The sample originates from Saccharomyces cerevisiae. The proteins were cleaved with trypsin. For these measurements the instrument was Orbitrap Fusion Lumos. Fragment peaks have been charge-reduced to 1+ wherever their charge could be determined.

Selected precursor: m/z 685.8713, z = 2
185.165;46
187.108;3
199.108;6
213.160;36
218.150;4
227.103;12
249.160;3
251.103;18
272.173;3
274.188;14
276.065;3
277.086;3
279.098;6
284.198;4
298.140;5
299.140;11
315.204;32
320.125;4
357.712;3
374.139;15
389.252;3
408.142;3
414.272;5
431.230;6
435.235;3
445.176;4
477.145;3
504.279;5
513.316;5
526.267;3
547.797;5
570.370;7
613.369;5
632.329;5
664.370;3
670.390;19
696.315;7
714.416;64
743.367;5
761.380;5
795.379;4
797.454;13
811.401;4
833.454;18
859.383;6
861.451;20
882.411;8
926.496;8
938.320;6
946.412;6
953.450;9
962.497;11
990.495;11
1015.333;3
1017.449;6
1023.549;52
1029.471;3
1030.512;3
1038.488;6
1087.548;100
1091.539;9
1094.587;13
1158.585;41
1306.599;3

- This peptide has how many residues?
  A total of 12 residues.

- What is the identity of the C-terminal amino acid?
  Arginine (R)

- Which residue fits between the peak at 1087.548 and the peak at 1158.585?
  The two peaks differ by 71.037; this matches alanine (A), residue mass 71.037.

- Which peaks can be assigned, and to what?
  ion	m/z
y2+ +VR	274.19
y4+ +TE	504.28
y6+ +PL	714.42
y6++	357.71
y7+ +M[Oxidation]	861.45
y7++	431.23
y8+ +E	990.50
y9+ +P	1087.55
y10+ +A	1158.59
b2+ +LV	213.16
b3+ +A	284.20
y7-CH4SO+	797.45
y8-CH4SO+	926.50
y9-CH4SO+	1023.55
y10-CH4SO+	1094.59
a2+	185.17
int. PE-CO	199.11
int. PE	227.10
int. EM[Oxidation]	277.09
int. APE	298.14
int. PEM[Oxidation]	374.14
int. APEM[Oxidation]	445.18

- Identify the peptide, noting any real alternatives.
  LVAPEM[Oxidation]PLTEVR [secure, 99%]